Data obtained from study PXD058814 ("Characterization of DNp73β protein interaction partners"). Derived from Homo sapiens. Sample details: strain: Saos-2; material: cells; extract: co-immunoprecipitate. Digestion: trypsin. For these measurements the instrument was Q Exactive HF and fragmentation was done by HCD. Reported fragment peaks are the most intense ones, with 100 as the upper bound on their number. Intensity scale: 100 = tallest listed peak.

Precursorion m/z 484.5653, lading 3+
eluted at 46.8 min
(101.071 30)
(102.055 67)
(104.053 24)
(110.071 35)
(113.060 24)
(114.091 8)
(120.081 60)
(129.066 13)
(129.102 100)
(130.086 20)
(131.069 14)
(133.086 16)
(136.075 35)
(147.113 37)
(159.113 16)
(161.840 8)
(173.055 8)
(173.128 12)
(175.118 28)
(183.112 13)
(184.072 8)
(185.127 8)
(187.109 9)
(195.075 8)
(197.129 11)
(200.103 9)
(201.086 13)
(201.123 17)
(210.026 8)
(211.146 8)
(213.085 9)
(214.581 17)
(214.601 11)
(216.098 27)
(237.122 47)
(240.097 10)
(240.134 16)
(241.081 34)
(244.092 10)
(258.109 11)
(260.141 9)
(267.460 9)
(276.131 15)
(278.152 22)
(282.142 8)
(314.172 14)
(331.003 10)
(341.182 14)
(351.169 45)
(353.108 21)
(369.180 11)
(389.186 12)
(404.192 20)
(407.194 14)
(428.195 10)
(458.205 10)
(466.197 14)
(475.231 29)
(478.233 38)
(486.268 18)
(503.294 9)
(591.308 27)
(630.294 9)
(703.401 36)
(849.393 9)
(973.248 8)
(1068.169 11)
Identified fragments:
129.102 y_1-H2O
102.055 Imm-E
120.081 Imm-F
478.233 y_4
147.113 y_1
101.071 Imm-Q
475.231 b_4
591.308 y_5
104.053 Imm-M
278.152 y_2
130.086 y_1-NH3
404.192 b_3
276.131 b_2
314.172 int(ELA)
131.069 y_2-NH3^2
407.194 y_3
389.186 y_3-H2O
458.205 b_4-NH3
849.393 y_7
260.141 y_2-H2O
Candidates: {"FQQAQEELAEMK": "99%"}
Elemental formula: C62H98N16O22S
Mass error: -1.5 ppm
Backbone bonds with an ion: 9 of 11
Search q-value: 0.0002
Source protein: Ankycorbin (RAI14, Q9P0K7)
Species: Homo sapiens
Observed mass: 1450.674 Da